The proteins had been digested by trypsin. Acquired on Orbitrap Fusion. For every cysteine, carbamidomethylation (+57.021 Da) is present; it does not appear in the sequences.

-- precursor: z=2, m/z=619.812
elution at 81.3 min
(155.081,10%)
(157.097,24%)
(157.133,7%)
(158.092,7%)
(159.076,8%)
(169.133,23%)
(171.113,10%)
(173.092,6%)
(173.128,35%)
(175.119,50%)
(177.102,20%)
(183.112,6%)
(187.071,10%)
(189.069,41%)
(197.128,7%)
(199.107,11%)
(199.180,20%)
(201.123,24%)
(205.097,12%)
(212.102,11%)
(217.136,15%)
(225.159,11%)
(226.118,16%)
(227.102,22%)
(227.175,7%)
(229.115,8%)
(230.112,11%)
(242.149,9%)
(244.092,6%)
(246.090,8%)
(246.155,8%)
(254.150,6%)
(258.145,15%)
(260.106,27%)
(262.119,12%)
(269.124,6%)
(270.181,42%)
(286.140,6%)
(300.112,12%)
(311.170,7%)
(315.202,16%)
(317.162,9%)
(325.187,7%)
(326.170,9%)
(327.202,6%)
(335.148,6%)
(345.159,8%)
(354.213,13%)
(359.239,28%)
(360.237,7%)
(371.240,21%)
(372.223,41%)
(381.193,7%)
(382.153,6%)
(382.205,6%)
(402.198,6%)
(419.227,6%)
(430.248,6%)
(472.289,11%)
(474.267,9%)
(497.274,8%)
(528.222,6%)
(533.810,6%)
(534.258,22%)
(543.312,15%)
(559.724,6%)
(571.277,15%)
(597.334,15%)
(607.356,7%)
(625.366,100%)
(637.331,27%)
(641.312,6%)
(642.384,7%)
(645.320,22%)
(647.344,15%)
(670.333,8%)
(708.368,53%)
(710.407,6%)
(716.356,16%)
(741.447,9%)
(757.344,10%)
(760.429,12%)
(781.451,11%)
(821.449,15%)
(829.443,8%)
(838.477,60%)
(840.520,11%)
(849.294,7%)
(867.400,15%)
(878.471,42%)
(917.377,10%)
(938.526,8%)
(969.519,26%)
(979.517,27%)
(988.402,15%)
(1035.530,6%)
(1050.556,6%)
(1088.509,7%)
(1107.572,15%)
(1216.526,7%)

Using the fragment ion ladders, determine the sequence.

Precursor: m/z 619.812; charge: 2+; neutral mass: 1237.609 Da.

Reading the y ions from the C-terminus, with water plus a proton (19.018) as the start:
y1 175.119: +156.101 = R
y2 246.155: +71.036 = A
y3 359.239: +113.084 = L/I
y4 474.267: +115.028 = D
y5 637.331: +163.064 = Y
y6 708.368: +71.037 = A
y7 821.449: +113.081 = L/I
y8 878.471: +57.022 = G
y9 979.517: +101.046 = T
y10 1050.556: +71.039 = A
y11 1107.572: +57.016 = G
From the last y ion to the whole peptide (MH+): 131.04 = M

b ions read from the N-terminal end; the starting point is a proton (1.007):
b2 189.069: +188.062 = possibly G + M, or S + T
b3 260.106: +71.037 = A

MGATGLAYDIAR matches; calculated mass 1237.613 Da. The masses do not tell L from I, so that choice is not read from the ladders.

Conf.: 0.99
Peak annotations: 158.09: y1-NH3, 175.12: y1, 189.07: b2, 212.10: internal-GAT-H2O, 230.11: internal-GAT, 242.15: internal-GLA, 246.16: y2, 260.11: b3, 359.24: y3, 474.27: y4, 637.33: y5, 708.37: y6, 821.45: y7, 878.47: y8, 979.52: y9, 1050.56: y10, 1107.57: y11
Further peaks fit a co-eluting peptide: GVLMGGVPGVGPAK [z=2] - 157.10: b2, 270.18: b3, 315.20: y3, 372.22: y4, 625.37: y7, 781.45: y9, 838.48: y10, 969.52: y11